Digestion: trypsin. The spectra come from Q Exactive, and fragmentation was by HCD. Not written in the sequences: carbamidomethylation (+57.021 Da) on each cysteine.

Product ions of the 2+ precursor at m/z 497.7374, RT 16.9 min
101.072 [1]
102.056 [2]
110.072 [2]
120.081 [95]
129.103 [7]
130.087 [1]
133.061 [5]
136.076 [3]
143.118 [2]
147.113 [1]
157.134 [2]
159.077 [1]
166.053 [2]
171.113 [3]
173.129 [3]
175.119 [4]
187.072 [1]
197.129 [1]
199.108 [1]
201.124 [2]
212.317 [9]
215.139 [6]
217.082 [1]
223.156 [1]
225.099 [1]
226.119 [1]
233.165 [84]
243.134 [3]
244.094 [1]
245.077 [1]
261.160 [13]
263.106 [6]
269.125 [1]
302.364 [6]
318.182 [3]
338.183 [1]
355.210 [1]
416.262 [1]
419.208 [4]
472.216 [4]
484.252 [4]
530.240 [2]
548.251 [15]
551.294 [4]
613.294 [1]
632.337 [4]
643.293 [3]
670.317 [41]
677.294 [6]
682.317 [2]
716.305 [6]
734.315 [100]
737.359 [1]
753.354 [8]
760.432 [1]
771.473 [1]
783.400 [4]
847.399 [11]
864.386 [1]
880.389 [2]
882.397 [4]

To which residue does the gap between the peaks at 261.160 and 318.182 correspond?
Here the gap is 57.022, a match for glycine (G) with its residue mass of 57.021.

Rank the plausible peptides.
FLGEERPM(ox) - 99%

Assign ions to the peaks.
y1 at 166.053; y2 at 263.106; y3 at 419.208; y4 at 548.251; y5 at 677.294; y6 at 734.315; y7 at 847.399; b2 at 261.160; b3 at 318.182; y2-CH4SO at 199.108; y3-CH4SO at 355.210; y4-CH4SO at 484.252; y4-H2O at 530.240; y5-CH4SO at 613.294; y6-CH4SO at 670.317; y6-H2O at 716.305; y7-CH4SO at 783.400; a2 at 233.165; int LG-CO at 143.118; int GE-CO at 159.077; int LG at 171.113; int GE at 187.072; int GEER at 472.216; imm(E) at 102.056; imm(F) at 120.081

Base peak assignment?
The m/z 734.315 peak is y6, meaning the last 6 residues (GEERPM), charge 1+.

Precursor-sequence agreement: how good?
Taking 497.7368 as the calculated m/z, the error equals +1.3 ppm.